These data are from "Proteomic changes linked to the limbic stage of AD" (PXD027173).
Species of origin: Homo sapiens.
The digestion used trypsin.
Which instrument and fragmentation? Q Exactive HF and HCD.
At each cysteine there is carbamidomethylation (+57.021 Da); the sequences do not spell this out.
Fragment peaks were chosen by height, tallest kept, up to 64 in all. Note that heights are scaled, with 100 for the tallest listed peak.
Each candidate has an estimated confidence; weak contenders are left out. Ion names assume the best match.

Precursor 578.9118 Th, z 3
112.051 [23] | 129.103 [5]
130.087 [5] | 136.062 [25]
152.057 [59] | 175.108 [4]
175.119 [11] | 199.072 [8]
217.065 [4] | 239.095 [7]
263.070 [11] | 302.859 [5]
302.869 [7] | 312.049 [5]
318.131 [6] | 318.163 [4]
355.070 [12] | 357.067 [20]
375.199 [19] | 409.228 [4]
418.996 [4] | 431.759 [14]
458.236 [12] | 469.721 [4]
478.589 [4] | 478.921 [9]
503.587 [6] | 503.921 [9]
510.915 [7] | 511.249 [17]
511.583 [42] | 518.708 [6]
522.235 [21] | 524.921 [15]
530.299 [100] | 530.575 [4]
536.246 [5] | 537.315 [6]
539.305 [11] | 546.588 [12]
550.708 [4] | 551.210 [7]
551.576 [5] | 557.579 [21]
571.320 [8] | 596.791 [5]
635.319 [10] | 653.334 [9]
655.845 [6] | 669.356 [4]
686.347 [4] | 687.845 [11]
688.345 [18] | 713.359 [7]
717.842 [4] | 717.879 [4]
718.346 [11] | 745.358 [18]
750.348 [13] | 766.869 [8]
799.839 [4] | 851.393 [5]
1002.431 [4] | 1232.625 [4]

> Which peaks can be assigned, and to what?
175.119 (y1), 199.072 (b2-64), 263.070 (b2), 318.163 (y5(2+)), 375.199 (y3), 458.236 (y4-64), 522.235 (y4), 550.708 (b9(2+)), 557.579 (parent-64(3+)), 571.320 (y5-64), 596.791 (y10(2+)), 635.319 (y5), 653.334 (y11(2+)), 686.347 (y6-64), 687.845 (y12-98(2+)), 688.345 (y12-98(2+) 13C), 745.358 (y13-98(2+)), 750.348 (y6), 851.393 (y7), 1002.431 (b9-98)

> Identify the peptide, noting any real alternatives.
M[Oxidation]DS[Phospho]LRGQTDLM[Oxidation]AER
Est. probability: 99%
Also possible: n/a

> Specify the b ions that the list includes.
b2 and b9.